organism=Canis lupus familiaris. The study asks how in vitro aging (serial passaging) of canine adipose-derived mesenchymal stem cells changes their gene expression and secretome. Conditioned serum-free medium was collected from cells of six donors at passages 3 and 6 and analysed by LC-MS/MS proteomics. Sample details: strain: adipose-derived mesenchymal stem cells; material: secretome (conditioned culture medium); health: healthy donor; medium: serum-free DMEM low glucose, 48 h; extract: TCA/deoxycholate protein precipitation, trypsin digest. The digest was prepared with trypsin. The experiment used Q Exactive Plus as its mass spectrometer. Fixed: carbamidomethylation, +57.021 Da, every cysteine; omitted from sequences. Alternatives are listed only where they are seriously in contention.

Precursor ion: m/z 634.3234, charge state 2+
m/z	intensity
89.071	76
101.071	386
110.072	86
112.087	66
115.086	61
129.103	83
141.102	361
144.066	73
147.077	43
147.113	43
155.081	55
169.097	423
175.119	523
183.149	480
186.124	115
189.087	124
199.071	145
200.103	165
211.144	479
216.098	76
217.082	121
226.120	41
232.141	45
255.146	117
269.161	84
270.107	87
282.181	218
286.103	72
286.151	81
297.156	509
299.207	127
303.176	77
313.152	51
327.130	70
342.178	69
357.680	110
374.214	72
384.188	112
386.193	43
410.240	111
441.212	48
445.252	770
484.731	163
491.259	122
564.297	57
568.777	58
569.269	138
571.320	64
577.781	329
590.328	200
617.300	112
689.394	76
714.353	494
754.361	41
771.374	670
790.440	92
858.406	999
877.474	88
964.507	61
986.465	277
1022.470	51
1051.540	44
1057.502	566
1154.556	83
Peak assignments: 175.119 [y(1)], 303.176 [y(2)], 374.214 [y(3)], 445.252 [y(4)], 617.300 [y(6)], 714.353 [y(7)], 357.680 [y(7)^2+], 771.374 [y(8)], 386.193 [y(8)^2+], 858.406 [y(9)], 986.465 [y(10)], 1057.502 [y(11)], 1154.556 [y(12)], 577.781 [y(12)^2+], 211.144 [b(2)], 282.181 [b(3)], 410.240 [b(4)], 286.151 [y(2)-NH3], 484.731 [y(10)-H2O^2+], 568.777 [y(12)-H2O^2+], 569.269 [y(12)-NH3^2+], 183.149 [a(2)], 141.102 [PA-CO internal], 155.081 [GP internal], 169.097 [PA internal], 200.103 [AQ internal], 216.098 [QS internal], 270.107 [PGD internal], 297.156 [PAQ internal], 327.130 [GPGD internal], 384.188 [PAQS internal], 441.212 [PAQSG internal], 101.071 [immonium Q], 112.087 [immonium R-NH3]
Rank 1: LPAQSGPGDAAQR (confidence 0.99)
Elemental formula: C52H86N18O19 | Share of listed intensity explained: 79% | Bond coverage: 11 of 12 | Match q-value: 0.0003 | From protein: Deoxyribonuclease-2-alpha (DNASE2, A0A8C0TKS7) | Protein positions: 38-50 | Protein's organism: Canis lupus | Precursor neutral mass: 1266.632 Da